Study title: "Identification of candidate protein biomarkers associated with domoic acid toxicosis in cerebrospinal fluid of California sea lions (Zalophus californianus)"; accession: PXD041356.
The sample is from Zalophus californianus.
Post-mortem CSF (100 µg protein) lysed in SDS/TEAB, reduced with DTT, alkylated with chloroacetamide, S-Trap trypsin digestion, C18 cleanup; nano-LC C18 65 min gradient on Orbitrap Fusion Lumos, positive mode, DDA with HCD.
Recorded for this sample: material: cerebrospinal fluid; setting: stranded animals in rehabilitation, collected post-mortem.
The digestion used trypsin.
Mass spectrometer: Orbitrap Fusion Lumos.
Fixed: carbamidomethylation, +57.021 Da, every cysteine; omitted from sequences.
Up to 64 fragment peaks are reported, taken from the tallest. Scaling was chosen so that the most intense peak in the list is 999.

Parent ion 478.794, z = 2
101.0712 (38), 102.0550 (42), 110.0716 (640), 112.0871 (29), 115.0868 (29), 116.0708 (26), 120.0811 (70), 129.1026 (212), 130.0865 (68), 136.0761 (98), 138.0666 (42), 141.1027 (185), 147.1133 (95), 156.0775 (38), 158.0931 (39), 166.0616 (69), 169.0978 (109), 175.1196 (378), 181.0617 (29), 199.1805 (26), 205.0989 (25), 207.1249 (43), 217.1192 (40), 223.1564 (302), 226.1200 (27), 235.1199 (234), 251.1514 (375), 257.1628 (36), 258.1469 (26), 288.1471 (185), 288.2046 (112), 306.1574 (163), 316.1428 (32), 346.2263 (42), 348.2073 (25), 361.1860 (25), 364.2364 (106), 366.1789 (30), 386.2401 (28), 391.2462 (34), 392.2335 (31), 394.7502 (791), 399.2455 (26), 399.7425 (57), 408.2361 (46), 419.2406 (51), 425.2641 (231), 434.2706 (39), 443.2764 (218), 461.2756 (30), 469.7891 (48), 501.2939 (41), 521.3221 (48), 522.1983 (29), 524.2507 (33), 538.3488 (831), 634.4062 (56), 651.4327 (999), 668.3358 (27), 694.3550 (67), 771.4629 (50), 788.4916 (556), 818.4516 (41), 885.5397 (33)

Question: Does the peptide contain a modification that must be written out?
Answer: No modification to report.

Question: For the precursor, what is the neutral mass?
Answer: The value is 955.573 Da, the product of (m/z − 1.00728) and 2.

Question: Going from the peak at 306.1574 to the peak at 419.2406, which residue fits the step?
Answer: Taking the difference yields 113.0832, in agreement with leucine or isoleucine (L/I), residue mass 113.0841.

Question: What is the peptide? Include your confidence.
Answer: APHLIHLR [very strong]

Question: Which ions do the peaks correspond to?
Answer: 175.1196 y1 +R, 288.2046 y2 +L, 425.2641 y3 +H, 538.3488 y4 +I, 651.4327 y5 +L, 788.4916 y6 +H, 394.7502 y6++, 885.5397 y7 +P, 443.2764 y7++, 169.0978 b2 +AP, 306.1574 b3 +H, 419.2406 b4 +L, 158.0931 y1-NH3, 408.2361 y3-NH3, 521.3221 y4-NH3, 634.4062 y5-NH3, 771.4629 y6-NH3, 386.2401 y6-NH3++, 288.1471 b3-H2O, 141.1027 a2, 391.2462 a4, 469.7891 parent-H2O++, 207.1249 internal PH-CO, 223.1564 internal HL-CO, 235.1199 internal PH, 251.1514 internal HL, 348.2073 internal PHL, 364.2364 internal HLI, 501.2939 internal HLIH, 110.0716 imm. H, 112.0871 imm. R-NH3